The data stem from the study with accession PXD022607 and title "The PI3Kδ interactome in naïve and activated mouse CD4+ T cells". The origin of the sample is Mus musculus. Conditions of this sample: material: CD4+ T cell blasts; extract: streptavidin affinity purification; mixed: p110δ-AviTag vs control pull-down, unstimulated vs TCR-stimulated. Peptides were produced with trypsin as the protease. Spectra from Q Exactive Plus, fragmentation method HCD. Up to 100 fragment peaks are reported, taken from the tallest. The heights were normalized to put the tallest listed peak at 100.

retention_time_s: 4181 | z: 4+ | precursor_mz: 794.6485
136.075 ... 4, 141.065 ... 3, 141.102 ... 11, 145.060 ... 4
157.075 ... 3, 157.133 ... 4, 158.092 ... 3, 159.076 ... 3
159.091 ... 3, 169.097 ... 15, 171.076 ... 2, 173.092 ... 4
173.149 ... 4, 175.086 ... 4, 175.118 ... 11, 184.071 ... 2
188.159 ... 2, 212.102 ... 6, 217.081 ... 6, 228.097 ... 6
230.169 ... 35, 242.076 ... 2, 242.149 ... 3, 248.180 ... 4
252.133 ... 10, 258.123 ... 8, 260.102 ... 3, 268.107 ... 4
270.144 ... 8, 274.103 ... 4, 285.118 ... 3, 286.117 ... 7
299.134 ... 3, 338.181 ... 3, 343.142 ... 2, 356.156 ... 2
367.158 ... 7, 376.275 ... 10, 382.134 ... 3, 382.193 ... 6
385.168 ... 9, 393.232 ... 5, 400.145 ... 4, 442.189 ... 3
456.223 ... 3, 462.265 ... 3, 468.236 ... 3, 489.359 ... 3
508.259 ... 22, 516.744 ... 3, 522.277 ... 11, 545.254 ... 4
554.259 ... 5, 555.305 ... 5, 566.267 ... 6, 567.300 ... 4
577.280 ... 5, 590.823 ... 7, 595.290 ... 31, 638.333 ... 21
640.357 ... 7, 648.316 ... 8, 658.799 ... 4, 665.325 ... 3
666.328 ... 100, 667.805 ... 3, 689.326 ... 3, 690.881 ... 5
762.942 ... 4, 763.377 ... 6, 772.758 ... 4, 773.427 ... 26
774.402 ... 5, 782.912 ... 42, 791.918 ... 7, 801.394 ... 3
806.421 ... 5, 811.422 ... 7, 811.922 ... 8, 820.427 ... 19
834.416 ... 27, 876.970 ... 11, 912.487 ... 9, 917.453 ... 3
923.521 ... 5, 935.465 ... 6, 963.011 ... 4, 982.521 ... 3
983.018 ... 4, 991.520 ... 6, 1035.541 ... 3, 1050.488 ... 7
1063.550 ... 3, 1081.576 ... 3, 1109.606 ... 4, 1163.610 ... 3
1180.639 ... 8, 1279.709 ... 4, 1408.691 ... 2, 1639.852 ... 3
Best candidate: (+229.16)-YDSAPATDGSGTALGW(+15.99)TVAWK(+229.16)NNYR - very likely, 90%
PTMs: a TMT 6/10/11-plex tag on the N-terminus, oxidation on W16 and a TMT 6/10/11-plex tag on K21
Elemental formula: C136[13C]8H213N35[15N]2O44
Calculated monoisotopic mass: 3174.5776 Da
Share of listed intensity explained: 76%
Bond coverage: 22 of 24
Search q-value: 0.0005
From protein: Streptavidin (P22629)
Protein positions: 84-108
Taxon: Streptomyces avidinii
Order taken from the database: G9-S10
Assignments:
- b4+, 666.328
- y10-H2O++, 782.912
- cleaved tag, 230.169
- b3+, 595.290
- b6+, 834.416
- b2+, 508.259
- a4+, 638.333
- y11++, 820.427
- internal AP, 169.097
- internal AP-CO, 141.102
- y1+, 175.118
- y12++, 876.970
- internal PAT-H2O, 252.133
- internal PATD, 385.168
- y13++, 912.487
- internal PAT, 270.144
- internal AW, 258.123
- b4-H2O+, 648.316
- y11-NH3++, 811.922
- y7+, 1180.639
- y11-H2O++, 811.422
- y10++, 791.918
- b8+, 1050.488
- y8++, 640.357
- y7++, 590.823
- b7+, 935.465
- internal TD, 217.081
- b5+, 763.377
- y4+, 566.267
- y15++, 991.520
- b3-H2O+, 577.280
- a6+, 806.421
- y9++, 690.881
- b1+, 393.232
- y5+, 923.521
- y6++, 555.305
- a3+, 567.300
- internal GS, 145.060
- internal DSA, 274.103
- y6+, 1109.606
- y15-NH3++, 983.018
- imm(Y), 136.075
- y8+, 1279.709
- y14++, 963.011
- internal AT, 173.092
- y17++, 1063.550
- y5++, 462.265
- internal PATDG, 442.189
- internal SA-H2O, 141.065
- internal GW(+15.99), 260.102
- y1-NH3+, 158.092
- b7-H2O+, 917.453
- imm(W), 159.091
- y2+, 338.181
- internal SA, 159.076
- y7-NH3+, 1163.610
- internal ALG, 242.149
- y15-H2O++, 982.521
- y11+, 1639.852